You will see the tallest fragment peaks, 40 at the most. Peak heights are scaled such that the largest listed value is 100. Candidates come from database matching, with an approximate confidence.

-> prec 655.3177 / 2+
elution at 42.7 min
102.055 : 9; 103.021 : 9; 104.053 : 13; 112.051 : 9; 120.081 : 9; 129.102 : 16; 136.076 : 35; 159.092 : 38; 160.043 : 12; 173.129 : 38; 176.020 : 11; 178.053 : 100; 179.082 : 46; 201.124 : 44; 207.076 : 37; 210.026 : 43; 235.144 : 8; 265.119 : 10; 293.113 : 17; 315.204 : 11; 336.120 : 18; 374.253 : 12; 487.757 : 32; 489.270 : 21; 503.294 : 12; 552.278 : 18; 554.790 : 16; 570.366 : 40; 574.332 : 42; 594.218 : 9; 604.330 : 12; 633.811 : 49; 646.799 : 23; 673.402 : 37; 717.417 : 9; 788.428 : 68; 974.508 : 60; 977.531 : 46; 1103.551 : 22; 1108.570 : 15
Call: (+43.01)-YEWDVAEARK
Estimated confidence: 0.85
Close rivals: something unlisted [0.15]
Modified residues: carbamylation on the N-terminus; Elemental formula: C58H84N16O19; Calculated monoisotopic mass: 1308.6099 Da; Mass error: +8.4 ppm; Taxon: Homo sapiens; Neutral mass: 1308.621 Da; Residues the ladder does not order: A8-K10
Peak assignments:
788.428  y7
974.508  y8
179.082  a1
574.332  y5
159.092  immonium W
673.402  y6
207.076  b1
136.076  immonium Y
487.757  y8++
646.799  precursor-NH3++
1103.551  y9
552.278  y9++
336.120  b2
129.102  y1-H2O
374.253  y3
503.294  y4
102.055  immonium E

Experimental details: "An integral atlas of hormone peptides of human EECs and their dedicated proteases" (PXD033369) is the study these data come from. Sample from Homo sapiens. Experimental condition: genotype: PCSK1 and PCSK2 double knockout. Proteins were cut into peptides with trypsin. Recorded on Orbitrap Exploris 480.